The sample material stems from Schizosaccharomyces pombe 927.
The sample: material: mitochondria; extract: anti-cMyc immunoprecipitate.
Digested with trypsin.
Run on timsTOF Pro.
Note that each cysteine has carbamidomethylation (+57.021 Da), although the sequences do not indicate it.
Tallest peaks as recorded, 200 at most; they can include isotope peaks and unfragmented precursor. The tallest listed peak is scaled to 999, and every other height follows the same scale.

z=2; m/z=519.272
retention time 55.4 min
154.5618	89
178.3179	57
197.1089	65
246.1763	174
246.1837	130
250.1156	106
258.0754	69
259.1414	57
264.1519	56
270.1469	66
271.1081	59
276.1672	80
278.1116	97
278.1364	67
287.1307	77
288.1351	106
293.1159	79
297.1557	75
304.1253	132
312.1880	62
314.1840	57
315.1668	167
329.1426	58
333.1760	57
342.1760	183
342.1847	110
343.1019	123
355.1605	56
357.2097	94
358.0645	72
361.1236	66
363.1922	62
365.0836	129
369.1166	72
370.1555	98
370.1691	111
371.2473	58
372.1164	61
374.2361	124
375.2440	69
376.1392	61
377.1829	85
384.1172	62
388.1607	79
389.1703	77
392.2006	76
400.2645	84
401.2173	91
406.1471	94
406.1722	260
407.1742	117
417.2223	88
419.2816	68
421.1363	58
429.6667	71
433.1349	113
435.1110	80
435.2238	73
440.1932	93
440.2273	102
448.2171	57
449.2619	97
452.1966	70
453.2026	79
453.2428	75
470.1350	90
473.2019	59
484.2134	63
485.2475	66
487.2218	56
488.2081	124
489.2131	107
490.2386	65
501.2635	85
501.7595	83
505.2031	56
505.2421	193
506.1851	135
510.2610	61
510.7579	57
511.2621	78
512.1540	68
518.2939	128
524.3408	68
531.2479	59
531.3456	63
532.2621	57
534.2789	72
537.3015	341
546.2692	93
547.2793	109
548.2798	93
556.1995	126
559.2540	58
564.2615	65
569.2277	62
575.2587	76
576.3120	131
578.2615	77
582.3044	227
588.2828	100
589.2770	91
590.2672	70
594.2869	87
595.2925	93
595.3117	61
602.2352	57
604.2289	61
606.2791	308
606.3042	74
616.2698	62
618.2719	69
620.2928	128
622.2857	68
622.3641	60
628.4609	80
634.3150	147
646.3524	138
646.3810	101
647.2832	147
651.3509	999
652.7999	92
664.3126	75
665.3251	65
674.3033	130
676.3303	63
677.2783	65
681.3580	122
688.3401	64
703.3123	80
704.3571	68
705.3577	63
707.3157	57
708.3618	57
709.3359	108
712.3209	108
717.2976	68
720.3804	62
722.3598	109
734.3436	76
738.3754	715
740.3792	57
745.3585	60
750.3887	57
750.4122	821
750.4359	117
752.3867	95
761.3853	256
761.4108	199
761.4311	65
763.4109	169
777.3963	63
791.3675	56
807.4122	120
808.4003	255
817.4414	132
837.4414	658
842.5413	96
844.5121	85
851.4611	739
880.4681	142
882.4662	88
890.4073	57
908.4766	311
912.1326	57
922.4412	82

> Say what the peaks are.
* 246.1837 = y2 +VK
* 374.2361 = y3 +Q
* 537.3015 = y4 +Y
* 651.3509 = y5 +N
* 750.4122 = y6 +V
* 851.4611 = y7 +T
* 288.1351 = b2 +WT
* 664.3126 = b5 +VNY
* 357.2097 = y3-NH3
* 634.3150 = y5-NH3
* 417.2223 = y7-H2O++
* 484.2134 = b4-NH3
* 647.2832 = b5-NH3
* 510.2610 = parent-H2O++
* 297.1557 = int. TVN-H2O
* 315.1668 = int. TVN
* 377.1829 = int. VNY
* 406.1722 = int. NYQ
* 505.2421 = int. VNYQ
* 407.1742 = int. NYQ M+1
* 510.7579 = parent-H2O++ M+1

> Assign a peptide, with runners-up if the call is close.
WTVNYQVK [firm]
Likely interfering peptide: MAVGYELTR [z=2] - y2 276.1672, y4 518.2939, y5 681.3580, y6 738.3754, y7 837.4414